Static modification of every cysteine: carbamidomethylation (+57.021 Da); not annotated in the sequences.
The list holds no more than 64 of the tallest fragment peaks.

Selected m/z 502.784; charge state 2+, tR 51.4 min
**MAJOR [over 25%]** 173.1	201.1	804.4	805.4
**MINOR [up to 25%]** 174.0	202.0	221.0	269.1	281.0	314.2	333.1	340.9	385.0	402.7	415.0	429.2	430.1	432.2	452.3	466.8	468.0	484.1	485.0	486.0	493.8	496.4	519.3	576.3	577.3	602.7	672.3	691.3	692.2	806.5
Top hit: TVLDGSVSVK
How sure: 99%
PTMs: none | Elemental formula: C43H77N11O16 | Share of listed intensity explained: 79% | Cleavages seen: 5 of 9 | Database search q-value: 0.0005 | Residues the ladder does not order: T1-V2, G5-S6, S8-K10
Labelled peaks: y3 (333.1) | y4 (432.2) | y6 (576.3) | y7 (691.3) | y8 (804.4) | y8(2+) (402.7) | b2 (201.1) | b3 (314.2) | b4 (429.2) | b7 (672.3) | a2 (173.1) | precursor-H2O(2+) (493.8) | b4 M+1 (430.1) | y6 M+1 (577.3) | y7 M+1 (692.2) | y8 M+1 (805.4)

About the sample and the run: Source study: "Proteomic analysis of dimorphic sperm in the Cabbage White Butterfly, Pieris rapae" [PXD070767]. The analysed material came from Pieris rapae rapae. Digested with trypsin. Acquisition details: instrument Orbitrap Fusion Lumos, fragmentation CID. Low-resolution MS/MS; allow 0.5 m/z on fragment masses.